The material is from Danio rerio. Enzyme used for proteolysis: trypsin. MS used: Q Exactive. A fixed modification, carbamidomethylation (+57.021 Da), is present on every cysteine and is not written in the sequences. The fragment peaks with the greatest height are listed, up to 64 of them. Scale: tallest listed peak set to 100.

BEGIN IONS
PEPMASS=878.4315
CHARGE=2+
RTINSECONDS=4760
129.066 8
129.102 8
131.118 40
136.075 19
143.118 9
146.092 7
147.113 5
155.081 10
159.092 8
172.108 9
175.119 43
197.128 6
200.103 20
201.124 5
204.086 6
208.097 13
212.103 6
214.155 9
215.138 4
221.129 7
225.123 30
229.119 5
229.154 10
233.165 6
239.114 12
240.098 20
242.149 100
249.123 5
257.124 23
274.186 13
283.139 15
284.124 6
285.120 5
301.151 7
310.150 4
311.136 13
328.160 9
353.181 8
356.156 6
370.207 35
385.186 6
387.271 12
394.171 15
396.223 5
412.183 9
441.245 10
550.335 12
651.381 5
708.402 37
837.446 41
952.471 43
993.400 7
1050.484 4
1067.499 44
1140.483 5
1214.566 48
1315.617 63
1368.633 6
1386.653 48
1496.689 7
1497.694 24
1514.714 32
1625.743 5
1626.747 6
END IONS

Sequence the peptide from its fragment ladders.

For precursor m/z 878.4315 and charge 2+: neutral mass 1754.848 Da.

y ladder (C-terminus first), start = water + proton (19.018):
y1 175.119: +156.101 = R
y2 274.186: +99.067 = V
y3 387.271: +113.085 = L/I
y4 550.335: +163.064 = Y
y5 651.381: +101.046 = T
y6 708.402: +57.021 = G
y7 837.446: +129.044 = E
y8 952.471: +115.025 = D
y9 1067.499: +115.028 = D
y10 1214.566: +147.067 = F
y11 1315.617: +101.051 = T
y12 1386.653: +71.036 = A
y13 1514.714: +128.061 = Q
Step from the last y ion to MH+: 241.14 = perhaps L/I + Q (order unknown)

From the N-terminus, the b series, with one proton (1.007) as its origin:
b2 242.149: +241.142 = perhaps L/I + Q (order unknown)
b3 370.207: +128.058 = Q
b4 441.245: +71.038 = A

Putting the steps together: [241.142]QATFDDEGTYLVR. This is not a full sequence. Mass does not tell L from I, so L stands for either.

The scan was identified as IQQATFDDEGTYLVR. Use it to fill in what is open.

IQ accounts for the 241.142 gap (calc. 241.143).
Whole peptide: calculated 1754.848 Da, measured 1754.848.

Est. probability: 99%
Peaks accounted for: 136.075 Imm-Y, 172.108 QA-28 internal, 175.119 y1, 200.103 QA internal, 214.155 a2, 221.129 TF-28 internal, 225.123 b2-17, 242.149 b2, 249.123 TF internal, 257.124 QQ internal, 274.186 y2, 283.139 QAT-18 internal, 301.151 QAT internal, 328.160 QQA internal, 353.181 b3-17, 370.207 b3, 387.271 y3, 441.245 b4, 550.335 y4, 651.381 y5, 708.402 y6, 837.446 y7, 952.471 y8, 1067.499 y9, 1214.566 y10, 1315.617 y11, 1368.633 y12-18, 1386.653 y12, 1496.689 y13-18, 1497.694 y13-17, 1514.714 y13, 1625.743 y14-17, 1626.747 y14-17 iso1